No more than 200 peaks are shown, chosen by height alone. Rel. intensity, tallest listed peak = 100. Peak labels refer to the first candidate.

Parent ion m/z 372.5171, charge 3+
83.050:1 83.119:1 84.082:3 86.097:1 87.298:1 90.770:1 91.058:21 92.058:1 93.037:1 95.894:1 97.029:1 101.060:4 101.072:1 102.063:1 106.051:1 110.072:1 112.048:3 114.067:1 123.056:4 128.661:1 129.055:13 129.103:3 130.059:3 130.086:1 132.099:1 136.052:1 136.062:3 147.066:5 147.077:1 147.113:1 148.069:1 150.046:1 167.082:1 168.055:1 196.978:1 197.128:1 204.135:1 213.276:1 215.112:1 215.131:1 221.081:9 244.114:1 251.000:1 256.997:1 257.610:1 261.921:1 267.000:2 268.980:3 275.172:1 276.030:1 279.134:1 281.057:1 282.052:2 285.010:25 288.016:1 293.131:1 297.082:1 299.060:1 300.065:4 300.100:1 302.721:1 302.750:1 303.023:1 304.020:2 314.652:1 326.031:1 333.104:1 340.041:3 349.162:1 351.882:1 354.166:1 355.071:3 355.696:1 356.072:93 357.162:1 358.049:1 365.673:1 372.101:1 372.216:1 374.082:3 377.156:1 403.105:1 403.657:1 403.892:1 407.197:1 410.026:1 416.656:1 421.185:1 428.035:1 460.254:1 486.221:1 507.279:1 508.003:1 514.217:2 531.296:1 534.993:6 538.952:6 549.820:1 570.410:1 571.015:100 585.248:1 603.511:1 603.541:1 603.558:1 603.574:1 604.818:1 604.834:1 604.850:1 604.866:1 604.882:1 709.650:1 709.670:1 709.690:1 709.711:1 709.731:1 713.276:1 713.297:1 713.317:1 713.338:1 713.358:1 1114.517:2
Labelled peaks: 84.08 = immonium K-17; 101.07 = immonium Q; 110.07 = immonium H; 129.10 = y1-18; 130.09 = y1-17; 147.11 = y1; 204.14 = y2; 257.61 = b5^2+; 275.17 = y3; 293.13 = b6^2+; 349.16 = a4; 357.16 = b8^2+; 377.16 = b4; 421.19 = b9^2+; 460.25 = y5; 486.22 = a5; 514.22 = b5; 531.30 = y6; 585.25 = b6; 713.32 = b8
Call: (pyro)-QGAHHAAGQAGK 0.60; alternatively other 0.40

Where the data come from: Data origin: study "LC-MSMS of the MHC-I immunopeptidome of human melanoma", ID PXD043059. The sample comes from Homo sapiens. Sample conditions: extract: MHC class I immunoprecipitated peptides. Peptides analyzed as is, no protease digest. Instrument of acquisition: orbitrap.